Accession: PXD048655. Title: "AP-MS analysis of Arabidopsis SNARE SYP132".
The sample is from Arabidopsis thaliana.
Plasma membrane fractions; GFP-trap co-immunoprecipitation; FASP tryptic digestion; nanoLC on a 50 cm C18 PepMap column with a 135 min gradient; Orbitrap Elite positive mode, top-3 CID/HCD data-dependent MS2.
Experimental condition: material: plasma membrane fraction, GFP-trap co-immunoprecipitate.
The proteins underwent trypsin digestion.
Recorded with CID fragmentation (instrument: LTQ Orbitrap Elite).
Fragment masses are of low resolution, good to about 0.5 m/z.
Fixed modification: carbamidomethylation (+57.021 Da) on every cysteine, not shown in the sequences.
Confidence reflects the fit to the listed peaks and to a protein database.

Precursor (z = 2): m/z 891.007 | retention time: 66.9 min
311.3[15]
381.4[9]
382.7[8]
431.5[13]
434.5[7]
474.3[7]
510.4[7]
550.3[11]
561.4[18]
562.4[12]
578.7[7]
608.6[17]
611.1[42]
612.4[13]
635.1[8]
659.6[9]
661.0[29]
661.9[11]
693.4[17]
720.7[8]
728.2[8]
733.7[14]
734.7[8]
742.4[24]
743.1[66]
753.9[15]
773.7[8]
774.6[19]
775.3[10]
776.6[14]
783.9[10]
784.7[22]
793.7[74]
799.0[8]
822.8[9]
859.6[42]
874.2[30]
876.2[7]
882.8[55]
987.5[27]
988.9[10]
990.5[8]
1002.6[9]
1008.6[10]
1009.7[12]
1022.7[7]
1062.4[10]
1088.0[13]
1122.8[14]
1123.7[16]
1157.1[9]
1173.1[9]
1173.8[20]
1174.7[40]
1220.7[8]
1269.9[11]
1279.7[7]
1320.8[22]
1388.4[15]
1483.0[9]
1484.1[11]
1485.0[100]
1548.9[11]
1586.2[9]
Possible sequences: no confident match
Neutral mass: 1779.999 Da